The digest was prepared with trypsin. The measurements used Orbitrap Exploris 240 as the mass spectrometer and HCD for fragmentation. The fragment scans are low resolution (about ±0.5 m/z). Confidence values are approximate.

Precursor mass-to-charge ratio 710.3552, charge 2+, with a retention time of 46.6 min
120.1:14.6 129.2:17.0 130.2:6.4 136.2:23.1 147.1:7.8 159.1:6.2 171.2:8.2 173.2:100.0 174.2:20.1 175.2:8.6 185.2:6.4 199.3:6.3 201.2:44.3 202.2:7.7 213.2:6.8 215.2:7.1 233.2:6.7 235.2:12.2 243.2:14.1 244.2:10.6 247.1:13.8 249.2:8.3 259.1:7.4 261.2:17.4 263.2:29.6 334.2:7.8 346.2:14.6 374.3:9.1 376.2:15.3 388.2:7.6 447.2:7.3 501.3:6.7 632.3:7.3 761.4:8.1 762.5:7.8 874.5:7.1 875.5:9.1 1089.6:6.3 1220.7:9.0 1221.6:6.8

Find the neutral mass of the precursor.
Multiplying (m/z − 1.00728) by 2 gives a neutral mass of 1418.696 Da.

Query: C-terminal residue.
K, lysine.

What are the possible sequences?
TVMDVLEEELNK
Posterior probability: 99%

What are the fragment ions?
129.2 (y1-H2O) | 147.1 (y1) | 173.2 (a2) | 201.2 (b2) | 243.2 (y2-H2O) | 261.2 (y2) | 374.3 (y3) | 447.2 (b4) | 632.3 (y5) | 761.4 (y6) | 874.5 (y7)

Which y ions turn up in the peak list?
y1, y2, y3, y5, y6 and y7.

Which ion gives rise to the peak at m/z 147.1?
The peak at m/z 147.1 is assigned to y1, which represents the last residue (K), charge 1+.